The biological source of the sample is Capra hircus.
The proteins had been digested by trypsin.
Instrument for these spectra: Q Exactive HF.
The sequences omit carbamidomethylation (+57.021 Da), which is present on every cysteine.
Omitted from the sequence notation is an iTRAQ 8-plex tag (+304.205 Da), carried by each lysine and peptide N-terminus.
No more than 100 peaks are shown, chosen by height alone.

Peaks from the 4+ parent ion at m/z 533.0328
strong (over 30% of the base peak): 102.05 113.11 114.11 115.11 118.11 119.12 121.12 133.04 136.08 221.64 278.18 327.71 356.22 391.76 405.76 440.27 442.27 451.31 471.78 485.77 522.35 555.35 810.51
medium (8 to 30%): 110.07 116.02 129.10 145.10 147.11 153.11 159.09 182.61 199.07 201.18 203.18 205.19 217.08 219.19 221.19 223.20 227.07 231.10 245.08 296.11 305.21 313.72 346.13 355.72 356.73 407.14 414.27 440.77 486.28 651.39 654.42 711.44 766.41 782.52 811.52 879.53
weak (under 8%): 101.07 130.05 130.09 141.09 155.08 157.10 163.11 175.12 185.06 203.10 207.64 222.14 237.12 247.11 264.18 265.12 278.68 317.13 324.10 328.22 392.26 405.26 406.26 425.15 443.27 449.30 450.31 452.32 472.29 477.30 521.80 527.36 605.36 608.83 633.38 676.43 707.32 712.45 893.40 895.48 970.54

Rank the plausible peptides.
HLVGVCYTEDEAK (secure, 99%)

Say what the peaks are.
[(102.05, "imm. E"), (110.07, "imm. H"), (113.11, "reporter"), (114.11, "reporter"), (115.11, "reporter"), (118.11, "reporter"), (119.12, "reporter"), (121.12, "reporter"), (129.10, "int(VG-CO)"), (133.04, "imm. C(cam)"), (136.08, "imm. Y"), (157.10, "int(VG)"), (203.10, "int(TE-CO)"), (217.08, "int(ED-CO)"), (221.64, "b1^2+"), (222.14, "b1^2+ isotope"), (227.07, "int(ED-H2O)"), (231.10, "int(TE)"), (237.12, "int(YT-CO)"), (245.08, "int(ED)"), (247.11, "int(YT-H2O)"), (265.12, "int(YT)"), (278.18, "b2^2+"), (278.68, "b2^2+ isotope"), (296.11, "int(CY-CO)"), (305.21, "tag ion"), (317.13, "int(GVC)"), (324.10, "int(CY)"), (327.71, "b3^2+"), (328.22, "b3^2+ isotope"), (346.13, "int(TED)"), (356.22, "b4^2+"), (356.73, "b4^2+ isotope"), (405.76, "b5^2+"), (406.26, "b5^2+ isotope"), (414.27, "a1"), (442.27, "b1"), (443.27, "b1 isotope"), (451.31, "y1"), (452.32, "y1 isotope"), (485.77, "b6^2+"), (486.28, "b6^2+ isotope"), (522.35, "y2"), (527.36, "a2"), (555.35, "b2"), (608.83, "b8-H2O^2+"), (633.38, "y3-H2O"), (651.39, "y3"), (654.42, "b3"), (711.44, "b4"), (712.45, "b4 isotope"), (766.41, "y4"), (810.51, "b5"), (811.52, "b5 isotope"), (895.48, "y5"), (970.54, "b6")]

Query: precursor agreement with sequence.
The theoretical value, m/z 533.0344, yields a relative error of -3.0 ppm.

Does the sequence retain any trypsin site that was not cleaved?
None present.

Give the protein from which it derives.
Cytochrome c1, heme protein, mitochondrial (CYC1, A0A452F0F0), residues 134 to 146 (not unique: other genes encoding it, 1).